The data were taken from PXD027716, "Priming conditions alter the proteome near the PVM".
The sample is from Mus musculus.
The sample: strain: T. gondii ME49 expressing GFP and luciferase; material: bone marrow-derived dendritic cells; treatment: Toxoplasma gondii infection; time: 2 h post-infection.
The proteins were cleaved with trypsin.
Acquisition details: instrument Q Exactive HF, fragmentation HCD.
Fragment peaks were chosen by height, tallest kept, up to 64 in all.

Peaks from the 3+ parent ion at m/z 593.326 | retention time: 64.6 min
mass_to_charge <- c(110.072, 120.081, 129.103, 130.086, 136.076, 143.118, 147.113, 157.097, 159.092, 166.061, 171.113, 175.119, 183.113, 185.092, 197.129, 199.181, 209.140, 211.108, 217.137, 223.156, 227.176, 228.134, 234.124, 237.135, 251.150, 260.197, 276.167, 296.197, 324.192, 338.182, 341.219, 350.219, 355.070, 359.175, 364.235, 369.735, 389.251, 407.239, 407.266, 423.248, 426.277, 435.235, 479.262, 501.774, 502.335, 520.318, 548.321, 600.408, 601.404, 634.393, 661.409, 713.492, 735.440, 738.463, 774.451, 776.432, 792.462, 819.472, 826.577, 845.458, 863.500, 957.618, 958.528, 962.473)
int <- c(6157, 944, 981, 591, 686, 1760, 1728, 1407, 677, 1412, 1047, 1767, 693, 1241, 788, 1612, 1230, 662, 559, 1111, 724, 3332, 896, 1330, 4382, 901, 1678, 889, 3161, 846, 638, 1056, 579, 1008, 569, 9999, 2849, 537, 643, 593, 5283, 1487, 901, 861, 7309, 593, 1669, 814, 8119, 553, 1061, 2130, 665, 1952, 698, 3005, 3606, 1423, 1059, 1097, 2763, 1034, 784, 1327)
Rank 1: SPLHLLDC(+47.98)IHVLLTR
Assignment confidence: 90%
Modified residues: trioxidation on C8
Elemental formula: C78H132N22O23S
Theoretical neutral mass: 1776.9556 Da
Explained intensity: 61%
Cleavages seen: 12 of 14
Neutral mass: 1776.956 Da
Order not shown by the fragments: S1-P2, L3-H4
Matched peaks:
- 110.07: Imm-H
- 157.10: a_2
- 175.12: y_1
- 185.09: b_2
- 199.18: internal LL-28
- 209.14: internal HV-28
- 223.16: internal LH-28
- 227.18: internal LL
- 237.14: internal HV
- 251.15: internal LH
- 276.17: y_2
- 350.22: internal IHV
- 364.24: internal LHL
- 369.74: y_6(2+)
- 389.25: y_3
- 407.24: a_4
- 426.28: y_7(2+)
- 435.24: b_4
- 479.26: internal HLLD
- 501.77: y_8(2+)
- 502.34: y_4
- 548.32: b_5
- 601.40: y_5
- 661.41: b_6
- 738.46: y_6
- 776.43: b_7